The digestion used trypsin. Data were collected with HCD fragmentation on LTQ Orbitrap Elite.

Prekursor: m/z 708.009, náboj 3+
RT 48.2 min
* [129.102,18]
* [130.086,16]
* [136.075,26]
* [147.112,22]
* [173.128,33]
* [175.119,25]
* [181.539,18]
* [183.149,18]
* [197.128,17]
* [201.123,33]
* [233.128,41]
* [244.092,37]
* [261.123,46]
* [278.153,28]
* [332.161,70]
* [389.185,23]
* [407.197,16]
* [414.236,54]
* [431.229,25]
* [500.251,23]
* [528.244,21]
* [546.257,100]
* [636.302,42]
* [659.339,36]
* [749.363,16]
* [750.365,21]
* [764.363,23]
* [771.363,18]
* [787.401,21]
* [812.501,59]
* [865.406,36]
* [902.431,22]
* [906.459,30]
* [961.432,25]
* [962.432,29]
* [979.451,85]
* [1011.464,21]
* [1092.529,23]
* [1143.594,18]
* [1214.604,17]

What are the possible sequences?
1) PYAVDLQDQINTQTQEMK: 0.99

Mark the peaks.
{"y1-H2O": 129.102, "y1-NH3": 130.086, "imm(Y)": 136.075, "y1": 147.112, "a2": 233.128, "internal QD": 244.092, "b2": 261.123, "y2": 278.153, "b3": 332.161, "y3-H2O": 389.185, "y3": 407.197, "b4": 431.229, "b5-H2O": 528.244, "b5": 546.257, "y5": 636.302, "b6": 659.339, "y6": 764.363, "b7": 787.401, "y7": 865.406, "b8": 902.431, "y8-H2O": 961.432, "y8-NH3": 962.432, "y8": 979.451, "y9": 1092.529}

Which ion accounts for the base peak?
The ion at m/z 546.257 is b5, corresponding to the first 5 residues (PYAVD), charge 1+.

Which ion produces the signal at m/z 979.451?
Assignment for m/z 979.451: y8, i.e. the last 8 residues (NTQTQEMK), charge 1+.

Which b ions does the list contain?
b2, b3, b4, b5, b6, b7 and b8.

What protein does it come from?
Apolipoprotein A-IV (Apoa4, P06728), residues 137 to 154.